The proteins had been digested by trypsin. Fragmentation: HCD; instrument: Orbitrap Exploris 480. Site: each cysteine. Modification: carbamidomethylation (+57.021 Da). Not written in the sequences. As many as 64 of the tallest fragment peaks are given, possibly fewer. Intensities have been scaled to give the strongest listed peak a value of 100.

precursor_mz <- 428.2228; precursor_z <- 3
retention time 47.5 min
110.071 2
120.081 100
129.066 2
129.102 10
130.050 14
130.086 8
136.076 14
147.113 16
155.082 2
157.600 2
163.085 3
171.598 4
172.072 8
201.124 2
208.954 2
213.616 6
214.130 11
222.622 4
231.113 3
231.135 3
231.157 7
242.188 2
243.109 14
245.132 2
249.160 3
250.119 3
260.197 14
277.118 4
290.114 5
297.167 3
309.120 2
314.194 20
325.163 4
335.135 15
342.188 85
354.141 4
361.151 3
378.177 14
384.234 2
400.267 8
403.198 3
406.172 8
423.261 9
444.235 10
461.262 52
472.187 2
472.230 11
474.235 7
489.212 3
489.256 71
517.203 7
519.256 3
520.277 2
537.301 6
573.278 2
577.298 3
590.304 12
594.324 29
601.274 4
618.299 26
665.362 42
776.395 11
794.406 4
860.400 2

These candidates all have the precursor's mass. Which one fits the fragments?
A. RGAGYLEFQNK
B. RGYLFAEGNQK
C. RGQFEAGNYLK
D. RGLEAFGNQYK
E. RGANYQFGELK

C, RGQFEAGNYLK. Totals of matched b and y ions: 4 for A, 2 for B, 14 for C, 2 for D and 4 for E.

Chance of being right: 99%
Fragment assignments: imm F (120.08), internal-AG (129.07), y1-H2O (129.10), y1-NH3 (130.09), imm Y (136.08), y1 (147.11), b3-NH3^2 (163.09), b3^2 (171.60), internal-GN (172.07), b2 (214.13), y2-H2O (242.19), internal-AGN (243.11), b4^2 (245.13), y2 (260.20), internal-FE (277.12), a3 (314.19), b3-NH3 (325.16), internal-GNY (335.14), b3 (342.19), internal-AGNY (406.17), y3 (423.26), a4 (461.26), b4-NH3 (472.23), b4 (489.26), y4-NH3 (520.28), y4 (537.30), y5-NH3 (577.30), a5 (590.30), y5 (594.32), b5-NH3 (601.27), b5 (618.30), y6 (665.36), y7-H2O (776.40), y7 (794.41), b8 (860.40)